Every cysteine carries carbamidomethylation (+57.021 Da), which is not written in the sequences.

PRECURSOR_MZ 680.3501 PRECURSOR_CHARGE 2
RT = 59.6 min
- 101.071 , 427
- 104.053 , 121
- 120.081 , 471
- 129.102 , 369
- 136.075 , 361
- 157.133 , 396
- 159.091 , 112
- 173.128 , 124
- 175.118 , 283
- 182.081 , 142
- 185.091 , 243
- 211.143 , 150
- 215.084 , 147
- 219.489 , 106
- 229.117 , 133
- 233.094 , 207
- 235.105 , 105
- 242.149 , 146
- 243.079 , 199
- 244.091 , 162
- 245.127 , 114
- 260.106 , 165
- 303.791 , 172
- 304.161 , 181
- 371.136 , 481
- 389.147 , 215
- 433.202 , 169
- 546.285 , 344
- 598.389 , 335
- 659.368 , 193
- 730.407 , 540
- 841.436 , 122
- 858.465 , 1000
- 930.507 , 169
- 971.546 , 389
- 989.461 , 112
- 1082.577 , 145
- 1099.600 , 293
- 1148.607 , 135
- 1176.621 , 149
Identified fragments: 175.118 -> y1, 304.161 -> y2, 433.202 -> y3, 546.285 -> y4, 659.368 -> y5, 730.407 -> y6, 858.465 -> y7, 971.546 -> y8, 1099.600 -> y9, 389.147 -> b3, 841.436 -> y7-NH3, 1082.577 -> y9-NH3, 243.079 -> b2-H2O, 371.136 -> b3-H2O, 233.094 -> a2, 242.149 -> QI internal, 260.106 -> MQ internal, 101.071 -> Imm-Q, 104.053 -> Imm-M
Call: EMQIQALLEER
Chance of being right: 99%
Other contenders: n/a
Molecular formula: C57H98N16O20S
Theoretical neutral mass: 1358.6864 Da
Precursor mass error: -0.6 ppm
Matched intensity: 57%
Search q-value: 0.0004
From protein: CAP-Gly domain-containing linker protein 1-like (LOC116296118, A0A6P8I5A1)
Precursor neutral mass: 1358.686 Da

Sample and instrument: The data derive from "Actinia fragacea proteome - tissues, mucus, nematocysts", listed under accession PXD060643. Organism(s): Actinia fragacea. The sample: extract: SDT buffer protein extract, trypsin digest. Digestion enzyme: trypsin. Acquisition: HCD on Q Exactive HF.